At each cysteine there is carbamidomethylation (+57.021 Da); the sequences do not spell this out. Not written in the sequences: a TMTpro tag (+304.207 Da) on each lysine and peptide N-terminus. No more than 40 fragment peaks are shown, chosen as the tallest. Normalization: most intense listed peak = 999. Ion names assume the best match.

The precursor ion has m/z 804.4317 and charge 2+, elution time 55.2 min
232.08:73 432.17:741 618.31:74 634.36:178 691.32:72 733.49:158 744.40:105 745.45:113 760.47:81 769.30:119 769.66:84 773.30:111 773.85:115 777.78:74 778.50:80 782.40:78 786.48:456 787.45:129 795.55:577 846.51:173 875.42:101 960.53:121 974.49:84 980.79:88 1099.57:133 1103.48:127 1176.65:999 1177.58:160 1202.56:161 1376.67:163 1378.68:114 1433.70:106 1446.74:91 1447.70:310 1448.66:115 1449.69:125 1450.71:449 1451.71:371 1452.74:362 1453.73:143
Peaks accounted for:
b8	1176.65
y4	432.17
prec-H2O²⁺	795.55
b3	634.36
b5	846.51
b10	1376.67
y11	1202.56
b8 iso1	1177.58
b4	733.49
y10	1103.48
b6	960.53
b11	1433.70
y8	875.42
y9	974.49
y2	232.08
Candidate peptides:
1. TVEVLNTDAEGR	0.99
PTMs: only the fixed ones; Error: +0.1 ppm; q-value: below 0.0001; Source protein: Probable cytosol aminopeptidase (pepA, A0ABY3WPT3); Stretches of unproven order: T7-D8, A9-E10

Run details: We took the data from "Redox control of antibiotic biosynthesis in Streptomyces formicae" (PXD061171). Species of origin: Streptomyces formicae. Proteolysis: trypsin. Instrument = Orbitrap Eclipse; fragmentation = CID. Fragment masses are of low resolution, good to about 0.5 m/z.